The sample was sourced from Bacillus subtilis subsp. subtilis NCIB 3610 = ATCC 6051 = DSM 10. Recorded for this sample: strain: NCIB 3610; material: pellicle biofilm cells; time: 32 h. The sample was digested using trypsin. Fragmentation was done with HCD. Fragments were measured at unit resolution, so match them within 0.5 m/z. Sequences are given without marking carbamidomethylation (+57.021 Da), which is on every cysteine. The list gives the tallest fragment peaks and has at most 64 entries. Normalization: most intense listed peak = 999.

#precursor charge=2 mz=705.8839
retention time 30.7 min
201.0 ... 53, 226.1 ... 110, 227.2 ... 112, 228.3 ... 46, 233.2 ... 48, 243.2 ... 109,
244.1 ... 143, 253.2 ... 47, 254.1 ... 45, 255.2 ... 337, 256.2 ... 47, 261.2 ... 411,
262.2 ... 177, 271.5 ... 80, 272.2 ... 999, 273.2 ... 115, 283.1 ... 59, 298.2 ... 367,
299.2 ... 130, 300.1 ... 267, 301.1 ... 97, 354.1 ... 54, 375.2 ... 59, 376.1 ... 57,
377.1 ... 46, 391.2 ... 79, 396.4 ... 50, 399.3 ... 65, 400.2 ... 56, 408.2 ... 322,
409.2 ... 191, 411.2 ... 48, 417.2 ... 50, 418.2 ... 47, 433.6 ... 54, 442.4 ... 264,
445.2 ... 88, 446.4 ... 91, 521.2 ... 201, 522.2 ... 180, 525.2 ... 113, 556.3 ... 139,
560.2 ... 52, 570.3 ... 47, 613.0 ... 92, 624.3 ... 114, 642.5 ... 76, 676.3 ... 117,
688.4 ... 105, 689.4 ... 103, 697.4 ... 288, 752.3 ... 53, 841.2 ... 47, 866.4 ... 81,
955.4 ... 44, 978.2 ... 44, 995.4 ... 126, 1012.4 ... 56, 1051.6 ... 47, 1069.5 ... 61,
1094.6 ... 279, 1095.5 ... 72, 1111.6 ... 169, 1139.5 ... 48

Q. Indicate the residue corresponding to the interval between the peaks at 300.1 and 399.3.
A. Gap: 99.2 | Match: valine (V) | Residue mass: 99.1

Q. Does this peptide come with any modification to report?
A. No, none to report.

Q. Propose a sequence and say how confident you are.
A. WIVENQVNRPR, probability 0.99

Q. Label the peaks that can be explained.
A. 442.4 (y7++), 1012.4 (y8+ +E), 1111.6 (y9+ +V), 556.3 (y9++), 613.0 (y10++ +I), 300.1 (b2+ +WI), 399.3 (b3+ +V), 642.5 (b5+ +EN), 1139.5 (b9+), 255.2 (y2-NH3+), 411.2 (y3-NH3+), 525.2 (y4-NH3+), 866.4 (y7-NH3+), 1094.6 (y9-NH3+), 272.2 (y2+ or a2+), 624.3 (b5-H2O+ or y5-NH3+), 1095.5 (y9-NH3+ 13C)

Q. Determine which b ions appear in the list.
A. b2, b3, b5 and b9.

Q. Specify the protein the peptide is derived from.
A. Ketol-acid reductoisomerase (NADP(+)) (ilvC, P37253), residues 290 to 300.